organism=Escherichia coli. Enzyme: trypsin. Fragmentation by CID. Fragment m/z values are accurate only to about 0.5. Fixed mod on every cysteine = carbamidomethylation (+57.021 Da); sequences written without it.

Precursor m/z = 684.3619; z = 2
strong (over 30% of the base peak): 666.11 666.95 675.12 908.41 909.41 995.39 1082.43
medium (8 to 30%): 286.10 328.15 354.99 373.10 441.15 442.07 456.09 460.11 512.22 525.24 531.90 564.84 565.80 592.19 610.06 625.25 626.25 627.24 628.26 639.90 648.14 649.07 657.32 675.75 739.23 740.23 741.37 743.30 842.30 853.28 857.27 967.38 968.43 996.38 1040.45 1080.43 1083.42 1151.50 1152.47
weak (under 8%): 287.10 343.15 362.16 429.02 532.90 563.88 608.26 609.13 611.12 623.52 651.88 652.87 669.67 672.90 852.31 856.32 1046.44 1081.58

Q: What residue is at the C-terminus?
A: The residue is histidine (H).

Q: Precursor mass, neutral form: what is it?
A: Using (m/z − 1.00728) × 2, the mass is 1366.709 Da.

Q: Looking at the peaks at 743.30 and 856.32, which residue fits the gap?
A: The peaks are 113.02 apart, matching leucine or isoleucine (L/I) with residue mass 113.08.

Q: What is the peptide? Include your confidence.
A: {"DGLSSPSVLALTAH": "99%"}

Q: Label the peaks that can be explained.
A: {"b3": 286.10, "y3": 328.15, "b4-H2O": 354.99, "b4": 373.10, "y4": 441.15, "b5-H2O": 442.07, "b5": 460.11, "y5": 512.22, "y6-NH3": 608.26, "y6": 625.25, "b7-H2O": 626.25, "p-H2O(2+)": 675.12, "b8": 743.30, "b9": 856.32, "y9": 908.41, "y9+i": 909.41, "y10": 995.39, "y10+i": 996.38, "b11": 1040.45, "y11": 1082.43, "y11+i": 1083.42}

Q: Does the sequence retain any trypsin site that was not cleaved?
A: None.

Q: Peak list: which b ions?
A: b3, b4, b5, b8, b9 and b11.

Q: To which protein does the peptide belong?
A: Protein MalY (malY, P23256), residues 264 to 277.